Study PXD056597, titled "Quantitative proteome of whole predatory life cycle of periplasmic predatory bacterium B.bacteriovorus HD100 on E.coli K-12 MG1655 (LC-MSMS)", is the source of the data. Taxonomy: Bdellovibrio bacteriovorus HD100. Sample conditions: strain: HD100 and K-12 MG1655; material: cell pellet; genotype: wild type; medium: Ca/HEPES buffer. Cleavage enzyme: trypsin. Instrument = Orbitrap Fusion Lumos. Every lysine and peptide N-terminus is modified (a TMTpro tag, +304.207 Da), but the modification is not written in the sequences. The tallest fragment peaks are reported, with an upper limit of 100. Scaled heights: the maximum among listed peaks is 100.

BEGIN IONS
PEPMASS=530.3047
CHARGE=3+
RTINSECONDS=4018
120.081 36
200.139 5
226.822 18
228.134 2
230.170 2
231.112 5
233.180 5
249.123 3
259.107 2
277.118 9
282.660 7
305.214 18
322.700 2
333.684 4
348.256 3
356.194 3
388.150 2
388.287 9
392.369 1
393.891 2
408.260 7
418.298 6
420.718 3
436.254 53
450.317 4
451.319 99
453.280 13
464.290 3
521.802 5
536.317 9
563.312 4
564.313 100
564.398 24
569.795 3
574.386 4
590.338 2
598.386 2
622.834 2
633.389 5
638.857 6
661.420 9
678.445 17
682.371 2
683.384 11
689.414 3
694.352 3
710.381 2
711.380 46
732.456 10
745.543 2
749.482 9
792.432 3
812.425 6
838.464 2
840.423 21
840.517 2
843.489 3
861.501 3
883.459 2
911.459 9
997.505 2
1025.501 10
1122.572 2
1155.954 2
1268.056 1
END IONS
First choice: MQFEANLK
Certainty: confident
Calculated monoisotopic mass: 1587.8940 Da
Precursor error: -1.1 ppm
Backbone bonds with an ion: 7 of 7
From protein: Cell division protein DivIVA homologue (Bd0464, Q6MQK2)
Location: 126-133
Organism: Bdellovibrio bacteriovorus
Precursor neutral mass: 1587.892 Da
Order taken from the database: none
Explained peaks: 451.319 -> y1; 564.398 -> y2; 678.445 -> y3; 749.482 -> y4; 436.254 -> b1; 564.313 -> b2; 711.380 -> b3; 840.423 -> b4; 911.459 -> b5; 1025.501 -> b6; 661.420 -> y3-NH3; 732.456 -> y4-NH3; 861.501 -> y5-NH3; 694.352 -> b3-NH3; 408.260 -> a1; 536.317 -> a2; 683.384 -> a3; 812.425 -> a4; 883.459 -> a5; 997.505 -> a6; 200.139 -> internal NL-CO; 228.134 -> internal NL; 249.123 -> internal FE-CO; 259.107 -> internal FE-H2O; 277.118 -> internal FE; 120.081 -> immonium F; 305.214 -> cleaved tag